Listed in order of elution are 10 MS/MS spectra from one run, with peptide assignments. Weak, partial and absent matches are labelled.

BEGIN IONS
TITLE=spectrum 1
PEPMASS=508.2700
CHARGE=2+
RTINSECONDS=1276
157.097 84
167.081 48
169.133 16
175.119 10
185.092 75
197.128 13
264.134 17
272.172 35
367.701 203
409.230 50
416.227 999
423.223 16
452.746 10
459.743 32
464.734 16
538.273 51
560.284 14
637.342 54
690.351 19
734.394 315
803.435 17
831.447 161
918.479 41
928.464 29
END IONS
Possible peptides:
* PSPPVEHPR: 0.99
Fragment annotation: 416.227 (y7^2), 734.394 (y6), 367.701 (y6^2), 831.447 (y7), 157.097 (a2), 185.092 (b2), 637.342 (y5), 538.273 (y4), 409.230 (y3), 167.081 (b2-18), 918.479 (y8), 272.172 (y2), 459.743 (y8^2), 264.134 (b3-18), 423.223 (internal PPVE), 169.133 (internal PV-28), 560.284 (internal PPVEH), 197.128 (internal PV), 175.119 (y1)

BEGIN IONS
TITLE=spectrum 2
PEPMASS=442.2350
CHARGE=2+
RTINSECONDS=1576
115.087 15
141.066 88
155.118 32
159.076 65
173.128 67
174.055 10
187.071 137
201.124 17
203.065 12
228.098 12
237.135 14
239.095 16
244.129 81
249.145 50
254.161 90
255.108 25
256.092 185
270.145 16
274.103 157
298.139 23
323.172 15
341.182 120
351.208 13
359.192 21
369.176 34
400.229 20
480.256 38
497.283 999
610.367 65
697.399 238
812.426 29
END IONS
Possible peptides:
* ADSLPRPQ: 0.99
Fragment annotation: 497.283 (y4), 697.399 (y6), 256.092 (b3-18), 274.103 (b3), 187.071 (b2), 254.161 (internal PR), 244.129 (y2), 173.128 (internal SL-28), 159.076 (a2), 610.367 (y5), 249.145 (y4^2), 480.256 (y4-17), 369.176 (b4-18), 812.426 (y7), 400.229 (y3), 201.124 (internal SL), 203.065 (internal DS)

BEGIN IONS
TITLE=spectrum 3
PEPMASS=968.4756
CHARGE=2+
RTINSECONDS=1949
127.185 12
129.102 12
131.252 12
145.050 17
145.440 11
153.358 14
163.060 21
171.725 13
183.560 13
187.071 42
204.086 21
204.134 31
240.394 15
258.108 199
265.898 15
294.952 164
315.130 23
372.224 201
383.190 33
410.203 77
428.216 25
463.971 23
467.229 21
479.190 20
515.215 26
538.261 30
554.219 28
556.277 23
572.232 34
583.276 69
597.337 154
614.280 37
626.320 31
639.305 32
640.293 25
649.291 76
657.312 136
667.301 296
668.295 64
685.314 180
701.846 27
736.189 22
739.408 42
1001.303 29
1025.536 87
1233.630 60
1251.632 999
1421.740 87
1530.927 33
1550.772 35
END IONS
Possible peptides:
* GAGEAEGLPEGTQAAGPAPAGK: 0.90
Fragment annotation: 1251.632 (y14), 667.301 (b8-18), 372.224 (y4), 258.108 (internal AGE), 685.314 (b8), 597.337 (y7), 1421.740 (y16), 1025.536 (y12), 1233.630 (y14-18), 187.071 (internal GE), 739.408 (y9), 1550.772 (y17), 572.232 (b7), 204.134 (y2), 626.320 (y14^2), 554.219 (b7-18), 515.215 (b6), 315.130 (b4), 129.102 (y1-18)

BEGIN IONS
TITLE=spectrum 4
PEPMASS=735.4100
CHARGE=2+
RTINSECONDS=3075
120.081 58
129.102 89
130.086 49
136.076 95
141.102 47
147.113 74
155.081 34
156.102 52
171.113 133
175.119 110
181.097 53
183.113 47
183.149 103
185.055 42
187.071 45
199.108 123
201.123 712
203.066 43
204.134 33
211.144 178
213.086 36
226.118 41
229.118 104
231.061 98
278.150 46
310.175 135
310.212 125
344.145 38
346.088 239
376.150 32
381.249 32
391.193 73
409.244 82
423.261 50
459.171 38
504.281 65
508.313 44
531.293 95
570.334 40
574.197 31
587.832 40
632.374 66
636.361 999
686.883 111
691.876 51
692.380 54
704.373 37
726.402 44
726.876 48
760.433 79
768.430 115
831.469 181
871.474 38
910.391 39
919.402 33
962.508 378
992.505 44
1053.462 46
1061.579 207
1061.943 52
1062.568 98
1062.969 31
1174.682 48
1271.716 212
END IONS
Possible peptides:
* PTPLVMAQKISER: 0.99
Fragment annotation: 636.361 (y11^2), 201.123 (internal IS), 962.508 (y8), 1271.716 (y11), 1061.579 (y9), 831.469 (y7), 211.144 (internal PL), 171.113 (a2), 310.212 (internal PLV), 199.108 (b2), 686.883 (y12^2), 175.119 (y1), 183.149 (internal PL-28), 531.293 (y9^2), 409.244 (b4), 760.433 (y6), 391.193 (y3), 632.374 (y5), 504.281 (y4), 692.380 (b7-18), 181.097 (b2-18), 183.113 (internal IS-18), 278.150 (b3-18), 508.313 (b5), 726.402 (prec-18^2), 587.832 (y10^2), 381.249 (a4)

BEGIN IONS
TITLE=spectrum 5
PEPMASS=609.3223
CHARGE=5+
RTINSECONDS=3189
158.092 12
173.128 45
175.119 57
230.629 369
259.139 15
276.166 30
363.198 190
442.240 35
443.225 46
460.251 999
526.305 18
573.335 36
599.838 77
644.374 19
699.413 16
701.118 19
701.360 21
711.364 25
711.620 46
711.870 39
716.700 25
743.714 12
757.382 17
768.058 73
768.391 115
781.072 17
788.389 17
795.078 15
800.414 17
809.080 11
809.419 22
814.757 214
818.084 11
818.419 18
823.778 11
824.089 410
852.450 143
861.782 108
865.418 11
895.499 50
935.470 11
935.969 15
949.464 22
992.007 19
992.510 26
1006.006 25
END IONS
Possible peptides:
* [Acetyl]-EALKSAPSSFAPAGKSLC[Carbamidomethyl]FRPGPALPSTR: 0.90
Fragment annotation: 460.251 (y4), 824.089 (b24^3), 230.629 (y4^2), 363.198 (y3), 768.391 (b22^3+i), 861.782 (b25^3), 599.838 (y11^2), 768.058 (b22^3), 175.119 (y1), 895.499 (y9), 443.225 (y4-17), 573.335 (y5), 442.240 (y4-18), 276.166 (y2), 716.700 (b20^3), 644.374 (y6), 526.305 (y10^2), 800.414 (b23^3), 259.139 (y2-17), 158.092 (y1-17)

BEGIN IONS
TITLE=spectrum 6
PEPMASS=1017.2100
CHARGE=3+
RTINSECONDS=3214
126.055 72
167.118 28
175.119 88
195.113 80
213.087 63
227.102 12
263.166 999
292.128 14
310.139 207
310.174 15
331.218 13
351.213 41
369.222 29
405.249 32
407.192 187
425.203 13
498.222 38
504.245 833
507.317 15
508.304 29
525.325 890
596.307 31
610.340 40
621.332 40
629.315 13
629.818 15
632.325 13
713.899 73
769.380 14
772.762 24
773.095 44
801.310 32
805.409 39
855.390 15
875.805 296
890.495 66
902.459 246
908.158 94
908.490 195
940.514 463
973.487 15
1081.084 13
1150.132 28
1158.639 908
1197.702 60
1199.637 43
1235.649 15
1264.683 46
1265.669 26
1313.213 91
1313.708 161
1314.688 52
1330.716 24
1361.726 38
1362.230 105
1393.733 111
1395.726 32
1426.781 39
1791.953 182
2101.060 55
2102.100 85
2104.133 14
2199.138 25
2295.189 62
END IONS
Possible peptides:
* ETPPPPDPPAPETLLAPPPLPSTPDPPRR: 0.90
Fragment annotation: 263.166 (y4^2), 1158.639 (y22^2), 525.325 (y4), 504.245 (b5-18), 940.514 (y27^3), 310.139 (b3-18), 908.490 (y26^3+i), 407.192 (b4-18), 1313.708 (y25^2+i), 1362.230 (y26^2+i), 908.158 (y26^3), 1313.213 (y25^2), 175.119 (y1), 195.113 (internal PP), 713.899 (y13^2), 213.087 (b2-18), 2295.189 (b23-18), 1264.683 (y24^2), 351.213 (internal PPR), 1426.781 (y13), 1361.726 (y26^2), 498.222 (internal PSTPD), 405.249 (internal PPPL), 508.304 (y4-17), 167.118 (internal PP-28), 1150.132 (y22-17^2), 507.317 (y4-18), 331.218 (y2), 425.203 (b4), 227.102 (internal PE)

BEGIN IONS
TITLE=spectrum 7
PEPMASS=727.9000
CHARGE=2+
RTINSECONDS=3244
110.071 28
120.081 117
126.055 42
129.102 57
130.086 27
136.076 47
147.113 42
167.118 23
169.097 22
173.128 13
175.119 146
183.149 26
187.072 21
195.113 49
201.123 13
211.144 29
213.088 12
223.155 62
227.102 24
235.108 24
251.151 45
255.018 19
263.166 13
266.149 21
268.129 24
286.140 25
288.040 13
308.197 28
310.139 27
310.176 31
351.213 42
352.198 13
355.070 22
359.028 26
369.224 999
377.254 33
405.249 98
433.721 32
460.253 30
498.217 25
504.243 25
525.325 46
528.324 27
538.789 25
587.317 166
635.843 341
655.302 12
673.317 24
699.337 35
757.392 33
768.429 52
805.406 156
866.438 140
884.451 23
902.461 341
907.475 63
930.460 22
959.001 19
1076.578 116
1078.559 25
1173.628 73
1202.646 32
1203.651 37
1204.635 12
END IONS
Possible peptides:
* LAPPPLPSTPDPPR: 0.90
Fragment annotation: 369.224 (y3), 635.843 (y12^2), 587.317 (y11^2), 175.119 (y1), 866.438 (y8), 1076.578 (y10), 405.249 (internal PPPL), 1173.628 (y11), 195.113 (internal PP), 351.213 (y3-18), 433.721 (y8^2), 211.144 (internal PL), 308.197 (internal PPL), 310.139 (internal PDP), 183.149 (internal PL-28), 498.217 (internal PSTPD), 286.140 (internal PST), 538.789 (y10^2), 268.129 (internal PST-18), 167.118 (b2-18), 169.097 (internal AP), 266.149 (internal APP), 352.198 (y3-17), 213.088 (internal PD)

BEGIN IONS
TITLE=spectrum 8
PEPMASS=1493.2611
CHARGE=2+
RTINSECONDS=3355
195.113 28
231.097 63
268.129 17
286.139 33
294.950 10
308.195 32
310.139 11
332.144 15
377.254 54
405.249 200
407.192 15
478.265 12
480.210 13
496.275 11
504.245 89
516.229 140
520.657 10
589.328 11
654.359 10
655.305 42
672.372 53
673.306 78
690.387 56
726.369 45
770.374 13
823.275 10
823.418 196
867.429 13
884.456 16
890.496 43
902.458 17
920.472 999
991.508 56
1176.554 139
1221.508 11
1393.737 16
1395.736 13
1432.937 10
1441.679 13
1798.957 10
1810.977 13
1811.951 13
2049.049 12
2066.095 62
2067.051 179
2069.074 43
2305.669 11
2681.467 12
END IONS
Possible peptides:
* KQDAETPPPPDPPAPETLLAPPPLPSTPD: 0.90
Fragment annotation: 920.472 (y9), 405.249 (internal PPPL), 823.418 (y8), 516.229 (y5), 1176.554 (b11), 504.245 (internal PPPPD), 673.306 (b6), 231.097 (y2), 991.508 (y10), 726.369 (y7), 655.305 (b6-18), 286.139 (internal PST), 308.195 (internal PPL), 195.113 (internal PP), 268.129 (internal PST-18), 902.458 (y9-18), 407.192 (internal PPPD), 332.144 (y3), 770.374 (b7), 867.429 (b8), 1441.679 (b14), 2049.049 (b20-17), 496.275 (internal PLPST), 310.139 (internal PPD)

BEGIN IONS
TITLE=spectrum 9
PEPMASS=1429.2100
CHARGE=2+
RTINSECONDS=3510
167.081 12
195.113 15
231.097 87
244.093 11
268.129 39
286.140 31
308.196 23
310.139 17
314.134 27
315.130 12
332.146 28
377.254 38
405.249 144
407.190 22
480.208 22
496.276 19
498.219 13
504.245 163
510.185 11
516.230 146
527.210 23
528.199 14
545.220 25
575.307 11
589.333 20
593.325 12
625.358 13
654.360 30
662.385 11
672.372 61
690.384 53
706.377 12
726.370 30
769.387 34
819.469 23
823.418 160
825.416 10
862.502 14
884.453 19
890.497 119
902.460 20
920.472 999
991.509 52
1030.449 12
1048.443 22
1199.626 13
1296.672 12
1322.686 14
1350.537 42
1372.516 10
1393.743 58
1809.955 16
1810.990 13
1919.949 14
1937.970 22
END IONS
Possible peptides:
* QDAETPPPPDPPAPETLLAPPPLPSTPD: 0.90
Fragment annotation: 920.472 (y9), 504.245 (internal PPPPD), 823.418 (y8), 516.230 (y5), 405.249 (internal PPPL), 231.097 (y2), 991.509 (y10), 268.129 (internal PST-18), 286.140 (internal PST), 726.370 (y7), 332.146 (y3), 314.134 (y3-18), 545.220 (b5), 308.196 (internal PPL), 527.210 (b5-18), 407.190 (internal PPPD), 589.333 (internal PPPLPS), 902.460 (y9-18), 496.276 (internal PLPST), 310.139 (internal PPD), 1809.955 (y18), 195.113 (internal PP), 1919.949 (b19-18), 528.199 (b5-17), 498.219 (y5-18), 625.358 (internal PETLLA), 1030.449 (b10-18), 593.325 (internal PPLPST), 315.130 (b3), 244.093 (b2)

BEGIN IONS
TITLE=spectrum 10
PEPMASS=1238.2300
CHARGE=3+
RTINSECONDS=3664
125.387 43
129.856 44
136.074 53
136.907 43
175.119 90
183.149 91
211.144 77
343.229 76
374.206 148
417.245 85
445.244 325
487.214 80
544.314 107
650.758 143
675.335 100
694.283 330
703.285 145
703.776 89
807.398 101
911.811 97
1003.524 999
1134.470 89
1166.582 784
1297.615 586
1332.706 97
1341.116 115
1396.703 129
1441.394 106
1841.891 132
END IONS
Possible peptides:
* [Carbamyl]-MEEMKNEAETTSMVSMPLYAVMYPVFNELER: 0.60
Fragment annotation: 1003.524 (y8), 1166.582 (y9), 1297.615 (y10), 445.244 (internal PLYA), 374.206 (internal PLY), 1396.703 (y11), 544.314 (internal PLYAV), 807.398 (y6), 183.149 (internal PL-28), 175.119 (y1), 703.776 (b12-18^2), 417.245 (y3), 211.144 (internal PL), 136.074 (imm Y)

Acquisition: Taxonomy: Homo sapiens. Peptide fragmentation: HCD.